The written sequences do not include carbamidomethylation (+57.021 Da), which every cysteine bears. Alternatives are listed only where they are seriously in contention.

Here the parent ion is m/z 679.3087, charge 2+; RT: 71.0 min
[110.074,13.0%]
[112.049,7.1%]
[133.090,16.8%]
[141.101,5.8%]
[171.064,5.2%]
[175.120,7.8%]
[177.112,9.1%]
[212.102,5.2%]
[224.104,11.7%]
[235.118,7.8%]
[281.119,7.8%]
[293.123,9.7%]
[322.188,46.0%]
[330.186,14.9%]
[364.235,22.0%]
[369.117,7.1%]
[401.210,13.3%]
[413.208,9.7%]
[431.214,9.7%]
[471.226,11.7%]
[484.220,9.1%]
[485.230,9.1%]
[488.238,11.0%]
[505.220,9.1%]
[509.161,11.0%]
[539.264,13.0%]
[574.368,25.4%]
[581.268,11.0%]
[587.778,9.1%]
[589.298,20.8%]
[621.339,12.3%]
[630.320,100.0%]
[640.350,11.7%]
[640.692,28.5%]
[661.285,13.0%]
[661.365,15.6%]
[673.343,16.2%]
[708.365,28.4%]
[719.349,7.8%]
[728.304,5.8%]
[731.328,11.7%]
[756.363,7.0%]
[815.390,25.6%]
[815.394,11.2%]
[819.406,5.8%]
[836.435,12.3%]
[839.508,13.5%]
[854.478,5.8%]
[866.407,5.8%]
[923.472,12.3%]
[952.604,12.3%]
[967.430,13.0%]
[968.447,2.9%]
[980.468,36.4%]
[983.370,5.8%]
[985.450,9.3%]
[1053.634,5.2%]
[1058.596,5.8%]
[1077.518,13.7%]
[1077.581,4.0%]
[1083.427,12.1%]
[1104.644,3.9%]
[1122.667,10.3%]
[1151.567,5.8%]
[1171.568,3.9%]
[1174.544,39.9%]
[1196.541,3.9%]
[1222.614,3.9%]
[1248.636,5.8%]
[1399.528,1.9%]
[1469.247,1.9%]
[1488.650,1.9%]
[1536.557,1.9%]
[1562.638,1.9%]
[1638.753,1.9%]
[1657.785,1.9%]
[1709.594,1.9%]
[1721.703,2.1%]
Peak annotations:
175.120  y1
322.188  y2
621.339  y5
708.365  y6
836.435  y7
923.472  y8
980.468  y9
1077.518  y10
539.264  y10²⁺
819.406  y7-NH3
630.320  prec-H3PO4²⁺
Call: LS[Phospho]PGSQSLADFR
Est. probability: 0.99
Next best: n/a
Modifications: phosphorylation on S2
Formula: C55H89N16O22P
Calculated monoisotopic mass: 1356.6075 Da
Mass error: -3.4 ppm
Matched intensity: 31%
Bond coverage: 8 of 11
Neutral mass: 1356.603 Da

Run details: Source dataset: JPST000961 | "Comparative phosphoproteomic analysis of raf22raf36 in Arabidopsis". The origin of the sample is Arabidopsis thaliana. Peptides were produced with trypsin as the protease. Mass spectrometer used: TripleTOF 5600.